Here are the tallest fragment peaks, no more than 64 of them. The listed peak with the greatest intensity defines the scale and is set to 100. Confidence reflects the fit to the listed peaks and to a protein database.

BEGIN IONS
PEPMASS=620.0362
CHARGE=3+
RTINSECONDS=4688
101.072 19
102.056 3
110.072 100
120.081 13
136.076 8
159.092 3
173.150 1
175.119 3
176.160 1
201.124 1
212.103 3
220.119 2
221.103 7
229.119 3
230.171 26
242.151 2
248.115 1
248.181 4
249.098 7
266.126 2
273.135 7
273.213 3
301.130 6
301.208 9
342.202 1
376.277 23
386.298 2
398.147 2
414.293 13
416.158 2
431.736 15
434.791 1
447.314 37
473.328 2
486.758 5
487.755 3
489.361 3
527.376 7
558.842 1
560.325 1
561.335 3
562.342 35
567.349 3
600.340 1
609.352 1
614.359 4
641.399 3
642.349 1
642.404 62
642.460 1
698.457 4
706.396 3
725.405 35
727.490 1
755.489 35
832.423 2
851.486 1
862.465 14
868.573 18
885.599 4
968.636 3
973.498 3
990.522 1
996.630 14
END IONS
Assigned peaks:
- 376.277: y1 +K[TMT6plex]
- 447.314: y2 +A
- 562.342: y3 +D
- 725.405: y4 +Y
- 862.465: y5 +H
- 431.736: y5²⁺
- 990.522: y6 +Q
- 301.208: b1 +[TMT6plex]-A
- 414.293: b2 +I
- 527.376: b3 +I
- 642.404: b4 +D
- 755.489: b5 +I
- 868.573: b6 +L
- 996.630: b7 +Q
- 567.349: b8²⁺ +H
- 706.396: b10²⁺ +YD
- 973.498: y6-NH3
- 486.758: y6-H2O²⁺
- 600.340: y8-NH3²⁺
- 558.842: b8-NH3²⁺
- 273.213: a1
- 386.298: a2
- 727.490: a5
- 968.636: a7
- 614.359: precursor-NH3³⁺
- 201.124: internal ID-CO
- 229.119: internal ID
- 242.151: internal LQ
- 266.126: internal QH
- 273.135: internal HY-CO
- 301.130: internal HY
- 342.202: internal IID
- 416.158: internal HYD
- 101.072: imm(Q)
- 110.072: imm(H)
- 136.076: imm(Y)
- 230.171: tag ion
Putative peptide: [TMT6plex]-AIIDILQHYDAK[TMT6plex] (99%)
Cleavages seen: 11 of 11
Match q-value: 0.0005
Source protein: Phosphatidylinositol 5-phosphate 4-kinase type-2 alpha (PIP4K2A, A0A669BHW8)
Cleavage: one end was not made by the enzyme

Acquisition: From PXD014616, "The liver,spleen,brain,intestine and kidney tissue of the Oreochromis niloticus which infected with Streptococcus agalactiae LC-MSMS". The origin of the sample is Oreochromis niloticus niloticus. The sample: fraction: 5. Peptides were produced with trypsin as the protease. Data were collected with HCD fragmentation on Q Exactive.